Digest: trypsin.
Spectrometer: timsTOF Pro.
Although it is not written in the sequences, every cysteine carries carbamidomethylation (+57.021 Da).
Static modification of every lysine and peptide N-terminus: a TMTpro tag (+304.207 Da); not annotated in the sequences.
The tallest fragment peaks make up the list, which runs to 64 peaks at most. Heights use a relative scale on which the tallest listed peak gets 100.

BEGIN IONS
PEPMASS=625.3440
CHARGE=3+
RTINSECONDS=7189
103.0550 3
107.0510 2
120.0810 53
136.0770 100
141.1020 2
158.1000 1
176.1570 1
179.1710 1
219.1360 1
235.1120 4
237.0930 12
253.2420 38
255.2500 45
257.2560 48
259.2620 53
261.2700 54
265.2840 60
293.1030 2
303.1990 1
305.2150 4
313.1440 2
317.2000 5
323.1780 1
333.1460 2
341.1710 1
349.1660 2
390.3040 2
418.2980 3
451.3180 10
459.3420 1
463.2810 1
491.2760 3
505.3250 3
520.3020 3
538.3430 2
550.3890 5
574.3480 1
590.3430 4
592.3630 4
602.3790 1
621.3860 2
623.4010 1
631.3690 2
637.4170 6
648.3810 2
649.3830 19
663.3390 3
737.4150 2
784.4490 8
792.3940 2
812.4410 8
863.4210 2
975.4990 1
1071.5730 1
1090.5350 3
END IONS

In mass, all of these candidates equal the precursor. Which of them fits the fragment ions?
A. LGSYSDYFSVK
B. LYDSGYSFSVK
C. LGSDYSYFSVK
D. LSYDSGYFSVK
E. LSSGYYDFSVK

E - LSSGYYDFSVK.

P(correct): 99%
Fragment matches:
mz,ion
120.0810,immonium F
136.0770,immonium Y
305.2150,tag ion
390.3040,a1
418.2980,b1
451.3180,y1
505.3250,b2
550.3890,y2
574.3480,b3-18
592.3630,b3
621.3860,a4
631.3690,b4-18
637.4170,y3
649.3830,b4
784.4490,a5
812.4410,b5
975.4990,b6
1090.5350,b7